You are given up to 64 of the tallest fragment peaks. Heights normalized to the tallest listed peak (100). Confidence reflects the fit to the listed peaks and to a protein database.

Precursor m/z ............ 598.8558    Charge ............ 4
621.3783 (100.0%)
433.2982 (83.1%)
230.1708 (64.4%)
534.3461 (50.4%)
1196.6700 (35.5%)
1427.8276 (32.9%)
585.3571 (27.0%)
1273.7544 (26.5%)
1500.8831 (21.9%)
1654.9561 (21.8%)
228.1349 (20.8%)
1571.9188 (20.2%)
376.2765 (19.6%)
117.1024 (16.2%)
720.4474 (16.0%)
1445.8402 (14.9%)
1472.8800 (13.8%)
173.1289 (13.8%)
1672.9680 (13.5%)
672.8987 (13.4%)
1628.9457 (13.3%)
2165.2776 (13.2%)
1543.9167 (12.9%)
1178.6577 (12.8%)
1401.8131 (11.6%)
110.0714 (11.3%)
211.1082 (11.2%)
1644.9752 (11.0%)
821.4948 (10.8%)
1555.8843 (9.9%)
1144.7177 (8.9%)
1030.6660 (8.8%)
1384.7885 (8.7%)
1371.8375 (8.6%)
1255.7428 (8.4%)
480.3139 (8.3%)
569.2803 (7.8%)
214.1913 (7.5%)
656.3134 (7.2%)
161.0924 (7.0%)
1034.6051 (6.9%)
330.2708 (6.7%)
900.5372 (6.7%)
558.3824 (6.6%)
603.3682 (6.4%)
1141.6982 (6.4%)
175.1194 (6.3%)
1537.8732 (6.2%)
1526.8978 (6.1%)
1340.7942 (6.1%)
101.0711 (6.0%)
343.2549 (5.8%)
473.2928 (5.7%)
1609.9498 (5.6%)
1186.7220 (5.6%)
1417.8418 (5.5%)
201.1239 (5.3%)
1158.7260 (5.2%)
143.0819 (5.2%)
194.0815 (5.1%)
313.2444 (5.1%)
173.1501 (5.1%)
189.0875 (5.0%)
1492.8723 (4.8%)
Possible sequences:
- VQSLK[+229.1629]DK[+229.1629]NEATVSTGK[+229.1629] [99%]
Molecular formula: C95[13C]12H185N24[15N]3O33; Theoretical neutral mass: 2391.3942 Da; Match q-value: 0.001; From protein: HBS1-like protein (HBS1L, Q9Y450); Position in protein: 125-140; Taxon: Homo sapiens
Peak annotations: imm(Q) at 101.07, internal-ST-28 at 161.09, internal-SL-28 at 173.13, internal-ST at 189.09, internal-SL at 201.12, b2-17 at 211.11, b2 at 228.13, cleaved tag at 230.17, y1 at 376.28, y2 at 433.30, internal-K[+229.1629]D at 473.29, y3 at 534.35, internal-SLK[+229.1629] at 558.38, y4-18 at 603.37, y4 at 621.38, y5 at 720.45, y6 at 821.49, b6 at 900.54, b8 at 1371.84, a9 at 1472.88, y10 at 1492.87, b9 at 1500.88, a10 at 1543.92, b10 at 1571.92, a11 at 1644.98, b11-18 at 1654.96, b11 at 1672.97, y14 at 2165.28

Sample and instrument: Taxon: Homo sapiens. Experimental condition: strain: iPSC line with NKX2-1 GFP and SFTPC tdTomato reporters; material: iPSC-derived alveolar epithelial type 2 cells; genotype: doxycycline-inducible KRAS G12D in AAVS1; extract: whole proteome; tmt mix: doxycycline vs vehicle. Proteolysis was carried out with trypsin. Recorded on Q Exactive HF-X. Fragments with a clear isotope pattern were recalculated as singly charged ions.